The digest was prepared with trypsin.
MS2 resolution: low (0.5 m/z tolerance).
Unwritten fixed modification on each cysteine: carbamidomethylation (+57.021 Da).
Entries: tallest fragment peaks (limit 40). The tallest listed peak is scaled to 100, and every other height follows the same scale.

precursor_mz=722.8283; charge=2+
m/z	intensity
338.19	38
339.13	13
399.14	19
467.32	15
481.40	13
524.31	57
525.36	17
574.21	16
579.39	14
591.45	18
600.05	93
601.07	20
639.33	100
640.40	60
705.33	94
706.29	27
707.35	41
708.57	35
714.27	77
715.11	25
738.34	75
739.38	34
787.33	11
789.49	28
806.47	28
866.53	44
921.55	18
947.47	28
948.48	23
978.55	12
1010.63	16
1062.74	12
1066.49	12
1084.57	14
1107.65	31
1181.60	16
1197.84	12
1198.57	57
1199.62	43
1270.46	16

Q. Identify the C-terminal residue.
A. Arginine, R.

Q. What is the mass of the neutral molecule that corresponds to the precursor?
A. 1443.642 Da. Working: subtract the proton mass 1.00728 from the m/z, then multiply by 2.

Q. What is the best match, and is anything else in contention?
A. FVNW[Dioxidation]QVDGEYR
Confidence: fairly high, 90%

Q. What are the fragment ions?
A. {"338.19": "y2", "467.32": "y3", "524.31": "y4", "639.33": "y5", "738.34": "y6", "866.53": "y7", "1084.57": "y8", "1198.57": "y9", "600.05": "y9++", "579.39": "b4", "707.35": "b5", "806.47": "b6", "921.55": "b7", "978.55": "b8", "1107.65": "b9", "1270.46": "b10", "1066.49": "y8-H2O", "1181.60": "y9-NH3", "789.49": "b6-NH3", "714.27": "prec-H2O++", "525.36": "y4 isotope", "739.38": "y6 isotope", "1199.62": "y9 isotope"}

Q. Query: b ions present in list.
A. b4, b5, b6, b7, b8, b9 and b10.

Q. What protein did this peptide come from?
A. Mitochondrial import receptor subunit TOM40 homolog (TOMM40, O96008), residues 185 to 195.

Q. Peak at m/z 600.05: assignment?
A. Ion y9++ is the peak at m/z 600.05: the last 9 residues (NWQVDGEYR), charge 2+.

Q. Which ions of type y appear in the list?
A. y2, y3, y4, y5, y6, y7, y8 and y9.